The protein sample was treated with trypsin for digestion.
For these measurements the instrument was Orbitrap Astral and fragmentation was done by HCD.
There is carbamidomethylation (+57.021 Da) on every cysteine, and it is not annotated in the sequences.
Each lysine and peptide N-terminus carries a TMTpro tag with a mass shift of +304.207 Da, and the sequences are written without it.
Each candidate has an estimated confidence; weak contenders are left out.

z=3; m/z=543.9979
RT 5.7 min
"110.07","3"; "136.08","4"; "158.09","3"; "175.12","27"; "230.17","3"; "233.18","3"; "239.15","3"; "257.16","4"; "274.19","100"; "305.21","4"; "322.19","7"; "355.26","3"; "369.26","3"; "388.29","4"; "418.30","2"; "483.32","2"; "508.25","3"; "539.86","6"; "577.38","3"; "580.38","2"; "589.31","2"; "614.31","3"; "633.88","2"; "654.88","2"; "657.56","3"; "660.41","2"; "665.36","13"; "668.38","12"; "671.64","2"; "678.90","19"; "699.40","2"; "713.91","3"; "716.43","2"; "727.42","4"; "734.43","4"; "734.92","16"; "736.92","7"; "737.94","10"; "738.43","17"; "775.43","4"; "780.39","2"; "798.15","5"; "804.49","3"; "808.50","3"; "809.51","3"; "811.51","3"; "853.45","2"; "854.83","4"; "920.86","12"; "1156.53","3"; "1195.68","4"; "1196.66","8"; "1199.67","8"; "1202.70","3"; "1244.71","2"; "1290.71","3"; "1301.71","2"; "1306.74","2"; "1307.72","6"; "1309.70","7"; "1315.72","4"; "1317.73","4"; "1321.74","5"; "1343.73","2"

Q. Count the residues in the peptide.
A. Length: 8 residues.

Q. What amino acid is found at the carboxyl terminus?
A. Arginine [R].

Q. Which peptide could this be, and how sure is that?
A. KIDLYDVR (99%)

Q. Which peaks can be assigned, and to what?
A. 136.08 [Imm-Y] | 158.09 [y1-NH3] | 175.12 [y1] | 257.16 [y2-NH3] | 274.19 [y2] | 305.21 [intact tag] | 369.26 [b1²⁺] | 483.32 [b3²⁺] | 539.86 [b4²⁺] | 665.36 [y5] | 678.90 [b6²⁺] | 780.39 [y6]